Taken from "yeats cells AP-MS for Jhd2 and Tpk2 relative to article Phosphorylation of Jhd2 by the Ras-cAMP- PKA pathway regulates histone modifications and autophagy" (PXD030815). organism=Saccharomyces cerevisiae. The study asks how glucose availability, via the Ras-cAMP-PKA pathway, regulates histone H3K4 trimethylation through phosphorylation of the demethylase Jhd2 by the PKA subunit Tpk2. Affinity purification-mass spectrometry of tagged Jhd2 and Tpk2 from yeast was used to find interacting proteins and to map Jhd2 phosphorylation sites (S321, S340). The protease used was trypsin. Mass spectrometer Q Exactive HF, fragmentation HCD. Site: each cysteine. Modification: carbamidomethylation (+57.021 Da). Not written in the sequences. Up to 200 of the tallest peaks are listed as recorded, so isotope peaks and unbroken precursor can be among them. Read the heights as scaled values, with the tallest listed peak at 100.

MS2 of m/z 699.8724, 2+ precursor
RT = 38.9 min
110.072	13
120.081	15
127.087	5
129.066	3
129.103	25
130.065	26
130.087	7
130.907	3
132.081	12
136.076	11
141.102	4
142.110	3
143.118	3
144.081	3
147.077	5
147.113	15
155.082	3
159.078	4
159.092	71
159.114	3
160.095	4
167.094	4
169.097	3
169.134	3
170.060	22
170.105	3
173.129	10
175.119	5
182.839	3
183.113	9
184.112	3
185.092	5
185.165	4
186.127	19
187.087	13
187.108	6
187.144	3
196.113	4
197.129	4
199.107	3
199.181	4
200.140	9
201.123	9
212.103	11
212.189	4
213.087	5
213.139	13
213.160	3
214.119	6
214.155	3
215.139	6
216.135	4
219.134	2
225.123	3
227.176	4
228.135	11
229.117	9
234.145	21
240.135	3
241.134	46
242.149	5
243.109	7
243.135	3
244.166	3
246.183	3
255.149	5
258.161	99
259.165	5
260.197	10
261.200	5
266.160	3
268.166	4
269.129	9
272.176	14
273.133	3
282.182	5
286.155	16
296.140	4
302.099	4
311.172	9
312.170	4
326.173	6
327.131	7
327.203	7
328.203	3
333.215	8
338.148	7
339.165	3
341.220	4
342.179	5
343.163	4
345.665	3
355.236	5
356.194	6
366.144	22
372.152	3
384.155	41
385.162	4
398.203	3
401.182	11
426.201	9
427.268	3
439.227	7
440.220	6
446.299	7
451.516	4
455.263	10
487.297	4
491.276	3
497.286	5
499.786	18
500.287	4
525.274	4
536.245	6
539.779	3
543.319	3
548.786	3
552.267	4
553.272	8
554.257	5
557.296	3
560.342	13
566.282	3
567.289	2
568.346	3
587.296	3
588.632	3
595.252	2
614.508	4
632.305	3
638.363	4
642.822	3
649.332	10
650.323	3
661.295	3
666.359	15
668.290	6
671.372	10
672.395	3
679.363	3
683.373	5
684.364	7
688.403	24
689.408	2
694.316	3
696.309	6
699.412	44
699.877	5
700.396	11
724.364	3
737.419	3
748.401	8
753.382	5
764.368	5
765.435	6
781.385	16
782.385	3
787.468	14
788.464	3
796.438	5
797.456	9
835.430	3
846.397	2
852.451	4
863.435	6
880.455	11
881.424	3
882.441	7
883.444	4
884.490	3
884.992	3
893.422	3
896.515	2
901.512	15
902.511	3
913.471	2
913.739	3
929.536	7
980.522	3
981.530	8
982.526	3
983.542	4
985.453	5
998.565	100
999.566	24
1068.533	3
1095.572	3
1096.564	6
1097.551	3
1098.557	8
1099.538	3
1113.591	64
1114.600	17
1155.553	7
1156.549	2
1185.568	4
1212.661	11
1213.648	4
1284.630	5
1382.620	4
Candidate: WVDPNVQNLVSK (0.99)
Modifications: none | Theoretical neutral mass: 1397.7303 Da | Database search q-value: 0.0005 | From protein: Multifunctional protein URA2 (URA2, P07259) | Protein positions: 187-198 | Termini: one end was not made by the enzyme
Matched peaks:
mz,ion
998.57,y9
258.16,a2
159.09,imm(W)
1113.59,y10
129.10,y1-H2O
688.40,y6
999.57,y9 iso1
234.15,y2
499.79,y9^2
1114.60,y10 iso1
286.16,b2
147.11,y1
901.51,y8
666.36,int PNVQNL
787.47,y7
560.34,y5
401.18,b3
212.10,int PN
1212.66,y11
228.14,int VQ
455.26,int VQNL
671.37,y6-NH3
200.14,int VQ-CO
311.17,int PNV
426.20,int VDPN
981.53,y9-NH3
333.22,y3
553.27,int PNVQN
130.09,y1-NH3
327.13,int DPN
446.30,y4
243.11,int QN
327.20,int NLV
214.12,int NV
187.11,int VS
356.19,int QNL
1096.56,y10-NH3
259.17,a2 iso1
342.18,int NVQ
213.09,int DP
699.88,prec^2
185.09,int DP-CO
185.17,int LV-CO
500.29,y9^2 iso1
216.14,y2-H2O
160.10,imm(W) iso1
557.30,y10^2
694.32,b6-NH3
1095.57,y10-H2O
169.10,int VS-H2O
884.49,y8-NH3
159.11,int VS-CO
328.20,int NLV iso1
491.28,y9-NH3^2
902.51,y8 iso1
982.53,y9-NH3 iso1
548.79,y10-NH3^2
213.16,int LV
543.32,y5-NH3
595.25,b5-NH3
689.41,y6 iso1